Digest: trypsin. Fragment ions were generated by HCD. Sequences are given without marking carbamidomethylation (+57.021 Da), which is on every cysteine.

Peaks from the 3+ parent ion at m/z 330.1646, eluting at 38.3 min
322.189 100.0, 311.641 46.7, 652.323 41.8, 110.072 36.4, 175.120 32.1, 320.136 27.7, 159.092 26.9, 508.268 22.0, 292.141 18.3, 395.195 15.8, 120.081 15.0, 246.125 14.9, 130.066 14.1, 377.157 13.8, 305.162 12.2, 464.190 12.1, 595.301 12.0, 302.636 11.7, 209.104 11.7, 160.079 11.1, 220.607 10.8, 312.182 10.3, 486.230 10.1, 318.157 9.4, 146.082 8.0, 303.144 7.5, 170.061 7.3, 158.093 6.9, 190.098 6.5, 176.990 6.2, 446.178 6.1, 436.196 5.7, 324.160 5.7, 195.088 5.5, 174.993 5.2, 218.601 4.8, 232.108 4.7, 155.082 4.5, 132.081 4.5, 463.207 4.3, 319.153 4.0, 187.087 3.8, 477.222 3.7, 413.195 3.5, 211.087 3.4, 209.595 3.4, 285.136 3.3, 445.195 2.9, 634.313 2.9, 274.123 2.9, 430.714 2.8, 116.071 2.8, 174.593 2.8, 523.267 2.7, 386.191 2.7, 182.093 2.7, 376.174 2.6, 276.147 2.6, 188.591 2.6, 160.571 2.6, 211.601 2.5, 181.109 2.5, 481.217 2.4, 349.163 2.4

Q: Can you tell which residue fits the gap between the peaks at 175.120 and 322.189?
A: A residue mass of 147.068, that of phenylalanine (F), matches the observed gap of 147.069.

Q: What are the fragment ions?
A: imm. H 110.07, imm. F 120.08, y1-17 158.09, imm. W 159.09, b3-18^2+ 160.08, b3-17^2+ 160.57, y1 175.12, int(AH-28) 181.11, b2-18 182.09, b4-18^2+ 188.59, int(HG) 195.09, int(AH) 209.10, b5-18^2+ 232.11, y3-17^2+ 246.13, y2-17 305.16, b3-18 319.15, b3-17 320.14, y2 322.19, p-18^3+ 324.16, b4-18 376.17, b4-17 377.16, y6-18^2+ 386.19, y6^2+ 395.20, y7^2+ 430.71, b5-18 463.21, b5-17 464.19, b5 481.22, y3 508.27, y4 595.30, y5-18 634.31, y5 652.32

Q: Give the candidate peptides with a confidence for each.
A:
- QAHGSWFR | near certain

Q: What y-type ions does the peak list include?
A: y1, y2, y3, y4, y5, y6 and y7.

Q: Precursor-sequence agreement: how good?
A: The calculated m/z comes out at 330.1631, for an error of +4.5 ppm.

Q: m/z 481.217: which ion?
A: The peak at m/z 481.217 belongs to b5, i.e. the first 5 residues (QAHGS), charge 1+.

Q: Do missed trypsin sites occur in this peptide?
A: No missed sites.